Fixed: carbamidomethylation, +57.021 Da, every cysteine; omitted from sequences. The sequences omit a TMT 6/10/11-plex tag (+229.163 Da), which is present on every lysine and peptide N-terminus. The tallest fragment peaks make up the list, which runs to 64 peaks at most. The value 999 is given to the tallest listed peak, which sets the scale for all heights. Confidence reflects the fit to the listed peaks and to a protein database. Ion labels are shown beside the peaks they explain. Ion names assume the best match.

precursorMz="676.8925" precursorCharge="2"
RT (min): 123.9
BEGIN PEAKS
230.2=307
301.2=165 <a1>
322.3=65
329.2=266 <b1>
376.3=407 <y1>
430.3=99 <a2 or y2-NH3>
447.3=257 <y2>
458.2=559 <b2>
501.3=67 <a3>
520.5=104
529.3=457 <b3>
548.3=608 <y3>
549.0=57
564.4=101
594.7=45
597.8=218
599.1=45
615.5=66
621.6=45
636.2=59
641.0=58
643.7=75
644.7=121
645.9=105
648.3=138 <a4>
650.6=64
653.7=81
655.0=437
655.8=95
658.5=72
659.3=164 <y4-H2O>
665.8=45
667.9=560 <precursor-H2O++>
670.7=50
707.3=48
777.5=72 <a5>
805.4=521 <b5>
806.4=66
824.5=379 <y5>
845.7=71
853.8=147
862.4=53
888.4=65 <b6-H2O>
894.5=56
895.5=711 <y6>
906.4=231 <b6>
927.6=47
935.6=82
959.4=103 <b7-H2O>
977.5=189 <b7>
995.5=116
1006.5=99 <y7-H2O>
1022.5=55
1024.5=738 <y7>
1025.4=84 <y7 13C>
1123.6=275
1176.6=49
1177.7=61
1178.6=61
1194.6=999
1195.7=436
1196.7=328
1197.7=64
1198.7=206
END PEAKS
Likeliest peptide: VEAFETAK
Chance of being right: 0.99
Runners-up: none
PTMs: only the fixed ones
Intensity explained: 56%
Cleavage: one end was not made by the enzyme
Order not shown by the fragments: F4-E5

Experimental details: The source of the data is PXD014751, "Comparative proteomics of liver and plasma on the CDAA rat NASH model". organism=Rattus norvegicus. Recorded for this sample: strain: Han Wistar (RjHan:WI); time: 12 weeks on diet; diet: CDAA and CSAA animals mixed in one TMT plex. The digestion used trypsin. Tandem mass spectra were obtained on Orbitrap Fusion Lumos by means of CID fragmentation. Fragment m/z values are accurate only to about 0.5.